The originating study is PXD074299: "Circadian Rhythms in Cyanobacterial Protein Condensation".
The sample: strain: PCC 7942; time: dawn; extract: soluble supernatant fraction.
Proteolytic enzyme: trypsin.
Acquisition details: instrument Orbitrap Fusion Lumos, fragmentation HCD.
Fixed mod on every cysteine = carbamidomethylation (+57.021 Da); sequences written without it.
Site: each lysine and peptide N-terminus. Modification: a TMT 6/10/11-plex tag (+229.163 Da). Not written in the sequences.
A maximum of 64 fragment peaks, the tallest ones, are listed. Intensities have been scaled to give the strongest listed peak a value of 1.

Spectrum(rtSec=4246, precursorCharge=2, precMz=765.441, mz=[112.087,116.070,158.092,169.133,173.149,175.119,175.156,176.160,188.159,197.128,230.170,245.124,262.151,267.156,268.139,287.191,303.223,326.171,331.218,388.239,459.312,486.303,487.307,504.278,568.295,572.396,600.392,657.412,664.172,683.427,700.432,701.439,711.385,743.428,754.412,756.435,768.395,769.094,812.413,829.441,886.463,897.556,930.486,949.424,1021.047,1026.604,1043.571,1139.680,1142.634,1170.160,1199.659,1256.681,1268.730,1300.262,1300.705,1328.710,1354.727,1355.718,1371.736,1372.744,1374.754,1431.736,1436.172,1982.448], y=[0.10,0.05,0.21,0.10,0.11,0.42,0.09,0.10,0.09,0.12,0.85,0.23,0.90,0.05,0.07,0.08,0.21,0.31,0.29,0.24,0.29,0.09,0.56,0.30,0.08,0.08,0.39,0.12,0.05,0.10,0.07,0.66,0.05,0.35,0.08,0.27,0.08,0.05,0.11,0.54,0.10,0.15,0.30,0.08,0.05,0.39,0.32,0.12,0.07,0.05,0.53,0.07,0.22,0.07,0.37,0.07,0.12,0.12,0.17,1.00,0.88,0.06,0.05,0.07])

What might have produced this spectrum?
TGVLTPVELESR, probability 99%

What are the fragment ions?
- Imm-R-17, 112.087
- y1-17, 158.092
- int PV-28, 169.133
- y1, 175.119
- int PV, 197.128
- tag ion, 230.170
- y2-17, 245.124
- y2, 262.151
- a1, 303.223
- int PVE, 326.171
- b1, 331.218
- b2, 388.239
- a3, 459.312
- b3, 487.307
- y4, 504.278
- int PVELE, 568.295
- a4, 572.396
- b4, 600.392
- b5-18, 683.427
- b5, 701.439
- parent-18^2, 756.435
- y7-17, 812.413
- y7, 829.441
- b7, 897.556
- y8, 930.486
- b8, 1026.604
- y9, 1043.571
- b9, 1139.680
- y10, 1142.634
- y11, 1199.659
- b10, 1268.730

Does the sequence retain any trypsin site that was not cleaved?
No missed cleavages.

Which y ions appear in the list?
y1, y2, y4, y7, y8, y9, y10 and y11.

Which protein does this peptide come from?
Glutamate-ammonia ligase, glutamine synthetase type III (Synpcc7942_0169, Q31RW8), residues 581 to 592; the same sequence is also encoded elsewhere (other genes: 1).

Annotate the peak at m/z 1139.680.
It is b9 at m/z 1139.680: the first 9 residues (TGVLTPVEL), charge 1+.